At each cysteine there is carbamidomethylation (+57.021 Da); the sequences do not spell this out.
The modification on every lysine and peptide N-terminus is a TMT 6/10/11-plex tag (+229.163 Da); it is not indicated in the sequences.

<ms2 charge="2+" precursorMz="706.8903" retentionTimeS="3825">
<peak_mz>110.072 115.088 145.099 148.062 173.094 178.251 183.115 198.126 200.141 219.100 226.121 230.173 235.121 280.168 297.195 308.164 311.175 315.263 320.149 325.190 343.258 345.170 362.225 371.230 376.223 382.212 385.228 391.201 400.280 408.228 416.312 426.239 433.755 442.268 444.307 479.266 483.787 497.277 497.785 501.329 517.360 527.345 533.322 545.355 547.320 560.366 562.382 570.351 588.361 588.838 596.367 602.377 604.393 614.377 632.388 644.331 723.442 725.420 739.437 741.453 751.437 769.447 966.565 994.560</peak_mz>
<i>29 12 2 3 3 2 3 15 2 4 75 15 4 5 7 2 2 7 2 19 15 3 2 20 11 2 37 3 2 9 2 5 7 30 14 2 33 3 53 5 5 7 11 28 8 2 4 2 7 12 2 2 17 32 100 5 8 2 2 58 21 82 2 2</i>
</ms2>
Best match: LTTSHPQVTAE - 0.99
Modified residues: only the fixed ones; Precursor error: +10.6 ppm; Explained intensity: 79%; Backbone bonds with an ion: 10 of 10; Protein match: Putative cell wall binding repeat 2-containing protein (Dhaf_4483, B8FWI6); Position in protein: 564-574; Cleavage: one end was not made by the enzyme
Fragment matches: imm(H) (110.072), int. TA-CO (145.099), y1 (148.062), int. TA (173.094), int. PQ-CO (198.126), y2 (219.100), int. PQ (226.121), intact tag (230.173), int. HP (235.121), a1 (315.263), y3 (320.149), int. PQV (325.190), b1 (343.258), b5-H2O^2 (376.223), b5^2 (385.228), y7^2 (391.201), a2 (416.312), int. PQVT (426.239), b6^2 (433.755), b2 (444.307), int. PQVTA (497.277), b7^2 (497.785), a3 (517.360), b3-H2O (527.345), b3 (545.355), b8^2 (547.320), b9-H2O^2 (588.838), a4 (604.393), b4-H2O (614.377), b4 (632.388), y6 (644.331), a5 (741.453), b5-H2O (751.437), b5 (769.447), a7 (966.565), b7 (994.560)

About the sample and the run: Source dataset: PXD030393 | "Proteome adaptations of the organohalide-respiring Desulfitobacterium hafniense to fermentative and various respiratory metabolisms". Sample organism: Desulfitobacterium hafniense DCB-2. Sample details: strain: DCB-2; material: cells; extract: OFF-Gel peptide fraction; fraction: 05. The digestion used trypsin. Instrument: Orbitrap Fusion Lumos, HCD.